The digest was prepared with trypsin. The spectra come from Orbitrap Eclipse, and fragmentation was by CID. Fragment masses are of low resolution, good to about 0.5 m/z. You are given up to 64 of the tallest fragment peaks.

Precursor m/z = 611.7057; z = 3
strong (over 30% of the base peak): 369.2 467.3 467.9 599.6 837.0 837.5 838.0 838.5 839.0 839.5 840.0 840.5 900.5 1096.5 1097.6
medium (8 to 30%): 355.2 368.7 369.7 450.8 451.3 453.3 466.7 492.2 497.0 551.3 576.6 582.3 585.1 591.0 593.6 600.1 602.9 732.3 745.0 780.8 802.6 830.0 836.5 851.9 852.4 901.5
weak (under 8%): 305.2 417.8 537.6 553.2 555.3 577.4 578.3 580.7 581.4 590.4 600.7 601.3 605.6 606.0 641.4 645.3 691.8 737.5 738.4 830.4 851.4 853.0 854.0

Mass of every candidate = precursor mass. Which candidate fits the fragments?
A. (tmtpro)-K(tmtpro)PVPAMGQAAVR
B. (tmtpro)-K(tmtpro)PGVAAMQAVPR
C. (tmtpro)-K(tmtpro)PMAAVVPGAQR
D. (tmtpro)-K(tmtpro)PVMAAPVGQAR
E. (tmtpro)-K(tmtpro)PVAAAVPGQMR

The answer is A, (tmtpro)-K(tmtpro)PVPAMGQAAVR. Matching the b and y ions to the spectrum gives 14 for A, 6 for B, 5 for C, 8 for D and 8 for E.

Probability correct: 99%
Assignments: 732.3 y7, 900.5 y9 +PA, 450.8 y9++, 1096.5 y11 +PV, 737.5 b1 +(tmtpro)-K(tmtpro), 369.2 b1++, 417.8 b2++ +P, 467.3 b3++ +V, 551.3 b5++ +PA, 745.0 b9++, 780.8 b10++ +A, 830.0 b11++ +V, 901.5 y9 M+1, 1097.6 y11 M+1